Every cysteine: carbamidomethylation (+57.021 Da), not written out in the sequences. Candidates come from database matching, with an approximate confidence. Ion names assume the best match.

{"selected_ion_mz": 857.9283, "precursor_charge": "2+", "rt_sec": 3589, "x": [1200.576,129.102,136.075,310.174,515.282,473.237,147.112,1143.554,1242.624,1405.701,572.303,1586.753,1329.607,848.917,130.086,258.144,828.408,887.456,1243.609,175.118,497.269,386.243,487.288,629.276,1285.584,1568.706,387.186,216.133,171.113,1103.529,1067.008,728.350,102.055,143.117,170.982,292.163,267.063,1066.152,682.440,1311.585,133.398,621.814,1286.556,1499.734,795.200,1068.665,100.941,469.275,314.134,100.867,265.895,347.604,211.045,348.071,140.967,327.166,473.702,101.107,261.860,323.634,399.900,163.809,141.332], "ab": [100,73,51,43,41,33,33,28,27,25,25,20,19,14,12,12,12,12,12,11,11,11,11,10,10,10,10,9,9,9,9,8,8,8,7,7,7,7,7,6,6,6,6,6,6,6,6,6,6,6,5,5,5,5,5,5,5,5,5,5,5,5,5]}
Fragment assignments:
101.11: a1
102.06: imm. E
129.10: y1-H2O
130.09: y1-NH3
136.08: imm. Y
143.12: internal-GL-CO
147.11: y1
171.11: internal-GL
216.13: b2
258.14: internal-SGL
292.16: y2-H2O
310.17: y2
314.13: internal-PTD
386.24: b4
387.19: internal-SGLE
473.24: y3
487.29: a5
497.27: b5-H2O
515.28: b5
572.30: y4
621.81: b12(2+)
629.28: internal-PTDSVE
828.41: b8
848.92: p-H2O(2+)
887.46: y7
1103.53: y9
1143.55: b11
1200.58: y10
1242.62: b12
1311.59: y11-H2O
1329.61: y11
1405.70: b13
1499.73: y13
1586.75: y14
Hits:
1. KSGLEPTDSVEVYYK (prob. 0.99)
Elemental formula: C77H119N17O27
Theoretical neutral mass: 1713.8461 Da
Intensity explained: 79%
Backbone bonds with an ion: 10 of 14
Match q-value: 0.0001
Precursor neutral mass: 1713.842 Da

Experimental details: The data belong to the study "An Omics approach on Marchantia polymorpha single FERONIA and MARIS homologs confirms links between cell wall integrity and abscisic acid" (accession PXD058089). The sample was obtained from Marchantia polymorpha. Conditions of this sample: run type: fraction series; material: thallus with rhizoids; pooled conditions: Tak-1, Tak-2, Mpfer-1, Mpmri-1; extract: strong cation exchange fractionation; fraction: SCX fraction 7. Digestion: trypsin. Tandem mass spectra were obtained on Q Exactive Plus by means of HCD fragmentation.